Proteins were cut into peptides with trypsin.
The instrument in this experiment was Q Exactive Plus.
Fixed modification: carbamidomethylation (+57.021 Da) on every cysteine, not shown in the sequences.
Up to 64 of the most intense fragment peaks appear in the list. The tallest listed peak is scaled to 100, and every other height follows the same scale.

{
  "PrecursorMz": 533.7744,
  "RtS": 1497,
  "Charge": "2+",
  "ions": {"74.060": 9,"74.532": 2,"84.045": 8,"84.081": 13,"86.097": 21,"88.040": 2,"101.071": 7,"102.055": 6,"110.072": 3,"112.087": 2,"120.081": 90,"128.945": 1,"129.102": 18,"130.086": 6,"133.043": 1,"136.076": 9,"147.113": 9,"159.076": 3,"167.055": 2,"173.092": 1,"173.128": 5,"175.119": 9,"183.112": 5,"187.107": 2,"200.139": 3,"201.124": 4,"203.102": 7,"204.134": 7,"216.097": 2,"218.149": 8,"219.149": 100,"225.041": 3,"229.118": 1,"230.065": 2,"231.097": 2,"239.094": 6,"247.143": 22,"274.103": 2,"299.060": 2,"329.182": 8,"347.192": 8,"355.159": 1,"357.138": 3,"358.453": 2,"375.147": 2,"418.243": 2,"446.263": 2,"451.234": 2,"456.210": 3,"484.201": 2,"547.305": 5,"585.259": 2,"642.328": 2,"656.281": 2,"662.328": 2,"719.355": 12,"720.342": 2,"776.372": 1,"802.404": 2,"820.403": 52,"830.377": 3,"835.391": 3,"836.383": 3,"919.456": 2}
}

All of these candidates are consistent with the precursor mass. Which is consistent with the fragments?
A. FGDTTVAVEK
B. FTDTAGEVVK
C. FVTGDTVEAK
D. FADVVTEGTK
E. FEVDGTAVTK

C - FVTGDTVEAK. The counts of b and y ions that match are 3 for A, 2 for B, 11 for C, 2 for D and 2 for E.

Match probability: 0.99
Fragment assignments:
imm(T) 74.060
imm(E-H2O) 84.045
imm(K-NH3) 84.081
imm(D) 88.040
imm(E) 102.055
imm(F) 120.081
y1-H2O 129.102
y1-NH3 130.086
y1 147.113
int TG 159.076
y2-H2O 200.139
y2-NH3 201.124
y2 218.149
a2 219.149
int VE 229.118
b2 247.143
int TGD 274.103
y3-H2O 329.182
y3 347.192
y4 446.263
y9-H2O++ 451.234
y5 547.305
y6 662.328
y7 719.355
b7 720.342
y8-H2O 802.404
y8 820.403
y9 919.456